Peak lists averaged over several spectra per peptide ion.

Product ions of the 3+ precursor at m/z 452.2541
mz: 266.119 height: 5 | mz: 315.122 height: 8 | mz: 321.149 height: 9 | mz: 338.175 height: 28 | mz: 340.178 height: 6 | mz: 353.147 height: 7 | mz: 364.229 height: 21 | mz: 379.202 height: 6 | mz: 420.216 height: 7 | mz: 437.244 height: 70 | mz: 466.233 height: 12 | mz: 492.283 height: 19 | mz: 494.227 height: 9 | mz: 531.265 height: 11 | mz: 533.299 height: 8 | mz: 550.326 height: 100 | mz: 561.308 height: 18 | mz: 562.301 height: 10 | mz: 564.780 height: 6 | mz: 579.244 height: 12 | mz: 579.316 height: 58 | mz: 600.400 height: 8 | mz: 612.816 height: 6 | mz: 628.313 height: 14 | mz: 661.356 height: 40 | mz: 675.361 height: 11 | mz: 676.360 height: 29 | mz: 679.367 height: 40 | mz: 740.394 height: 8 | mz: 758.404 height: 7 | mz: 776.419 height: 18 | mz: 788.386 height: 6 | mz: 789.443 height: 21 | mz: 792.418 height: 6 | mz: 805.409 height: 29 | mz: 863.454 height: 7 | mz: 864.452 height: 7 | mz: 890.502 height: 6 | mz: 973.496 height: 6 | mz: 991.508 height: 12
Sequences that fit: {"ILHQSPELVYR": "very high"}
Chemical formula: C62H99N17O17; Bond coverage: 8 of 10
Peak identities:
mz: 266.119 height: 5 annotation: int HQ | mz: 315.122 height: 8 annotation: unknown | mz: 321.149 height: 9 annotation: y2-17 | mz: 338.175 height: 28 annotation: y2 | mz: 340.178 height: 6 annotation: int PEL | mz: 353.147 height: 7 annotation: int HQS | mz: 364.229 height: 21 annotation: b3 | mz: 379.202 height: 6 annotation: int LHQ | mz: 420.216 height: 7 annotation: y3-17 | mz: 437.244 height: 70 annotation: y3 | mz: 466.233 height: 12 annotation: int LHQS | mz: 492.283 height: 19 annotation: b4 | mz: 494.227 height: 9 annotation: unknown | mz: 531.265 height: 11 annotation: unknown | mz: 533.299 height: 8 annotation: y4-17 | mz: 550.326 height: 100 annotation: y4 | mz: 561.308 height: 18 annotation: b5-18 | mz: 562.301 height: 10 annotation: unknown | mz: 564.780 height: 6 annotation: y9^2 | mz: 579.244 height: 12 annotation: unknown | mz: 579.316 height: 58 annotation: b5 | mz: 600.400 height: 8 annotation: unknown | mz: 612.816 height: 6 annotation: y10-17^2 | mz: 628.313 height: 14 annotation: unknown | mz: 661.356 height: 40 annotation: y5-18 | mz: 675.361 height: 11 annotation: unknown | mz: 676.360 height: 29 annotation: b6 | mz: 679.367 height: 40 annotation: y5 | mz: 740.394 height: 8 annotation: unknown | mz: 758.404 height: 7 annotation: y6-18 | mz: 776.419 height: 18 annotation: y6 | mz: 788.386 height: 6 annotation: b7-17 | mz: 789.443 height: 21 annotation: unknown | mz: 792.418 height: 6 annotation: unknown | mz: 805.409 height: 29 annotation: b7 | mz: 863.454 height: 7 annotation: y7 | mz: 864.452 height: 7 annotation: y7 isotope | mz: 890.502 height: 6 annotation: unknown | mz: 973.496 height: 6 annotation: y8-18 | mz: 991.508 height: 12 annotation: y8

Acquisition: Organism: Zea mays. For these spectra the fragmentation method was CID.